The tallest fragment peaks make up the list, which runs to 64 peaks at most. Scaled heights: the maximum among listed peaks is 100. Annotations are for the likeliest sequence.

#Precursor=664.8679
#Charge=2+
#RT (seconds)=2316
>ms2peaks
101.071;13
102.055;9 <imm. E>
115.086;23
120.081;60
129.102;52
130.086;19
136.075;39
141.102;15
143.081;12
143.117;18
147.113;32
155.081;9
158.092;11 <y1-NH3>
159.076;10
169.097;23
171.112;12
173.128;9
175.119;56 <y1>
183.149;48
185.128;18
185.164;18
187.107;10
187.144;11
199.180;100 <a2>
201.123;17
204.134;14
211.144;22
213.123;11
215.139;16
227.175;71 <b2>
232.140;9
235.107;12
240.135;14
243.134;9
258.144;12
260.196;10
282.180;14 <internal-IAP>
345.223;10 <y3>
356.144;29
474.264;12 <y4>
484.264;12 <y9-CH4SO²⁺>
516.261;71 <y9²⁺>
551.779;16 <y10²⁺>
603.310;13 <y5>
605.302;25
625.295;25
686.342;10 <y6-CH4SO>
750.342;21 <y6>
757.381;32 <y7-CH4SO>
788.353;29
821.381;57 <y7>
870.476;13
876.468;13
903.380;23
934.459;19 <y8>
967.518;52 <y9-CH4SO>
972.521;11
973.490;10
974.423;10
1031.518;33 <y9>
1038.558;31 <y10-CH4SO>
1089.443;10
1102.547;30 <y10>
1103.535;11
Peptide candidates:
1. LIAPIAM[Oxidation]EQ[Deamidated]GLR (99%)
PTMs: oxidation on M7 and deamidation on Q9; Molecular formula: C58H101N15O18S; Intensity explained: 46%; Backbone bonds with an ion: 9 of 11; Measured neutral mass: 1327.721 Da

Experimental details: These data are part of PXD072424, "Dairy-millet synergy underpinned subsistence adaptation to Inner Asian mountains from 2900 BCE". Conditions of this sample: organism: Homo sapiens; material: dental calculus; extract: EDTA demineralization, FASP tryptic digest. For digestion, trypsin was used. Instrument for these spectra: Q Exactive HF.